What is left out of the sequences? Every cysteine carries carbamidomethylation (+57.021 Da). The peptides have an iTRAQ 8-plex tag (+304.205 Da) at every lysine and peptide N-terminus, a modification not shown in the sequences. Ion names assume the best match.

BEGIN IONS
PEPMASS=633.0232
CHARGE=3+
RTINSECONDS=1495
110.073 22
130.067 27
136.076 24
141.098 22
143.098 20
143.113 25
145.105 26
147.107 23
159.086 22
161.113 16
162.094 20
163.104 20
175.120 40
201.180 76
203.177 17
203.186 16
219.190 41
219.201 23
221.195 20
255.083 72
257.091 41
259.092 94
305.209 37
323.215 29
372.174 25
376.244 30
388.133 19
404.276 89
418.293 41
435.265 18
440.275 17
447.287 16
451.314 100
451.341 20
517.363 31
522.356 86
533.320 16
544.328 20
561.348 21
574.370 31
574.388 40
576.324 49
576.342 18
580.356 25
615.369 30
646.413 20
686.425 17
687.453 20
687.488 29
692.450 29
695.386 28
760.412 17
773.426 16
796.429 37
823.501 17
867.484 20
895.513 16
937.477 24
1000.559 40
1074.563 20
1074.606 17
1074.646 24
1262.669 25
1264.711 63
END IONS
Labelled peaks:
* 451.31 = y(1)
* 522.36 = y(2)
* 692.45 = y(4)
* 823.50 = y(5)
* 404.28 = b(1)
* 517.36 = b(2)
* 574.39 = b(3)
* 1074.61 = b(8)
* 1262.67 = b(10)
* 305.21 = intact tag
Call: VIGIGTNDMGIAK
Est. probability: 99%
Modifications: only the fixed ones
Calculated monoisotopic mass: 1896.0964 Da
Error: -25.6 ppm
Backbone bonds with an ion: 8 of 12
Precursor neutral mass: 1896.048 Da
Order not fixed by the main ion series: I4-D8

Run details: Material from Arachis hypogaea was analysed. The sample: run type: fraction series; material: shell; extract: high-pH reversed-phase peptide fraction; itraq channels: mixed treatment conditions. Proteins were subjected to digestion with trypsin. Mass spectrometer: TripleTOF 5600.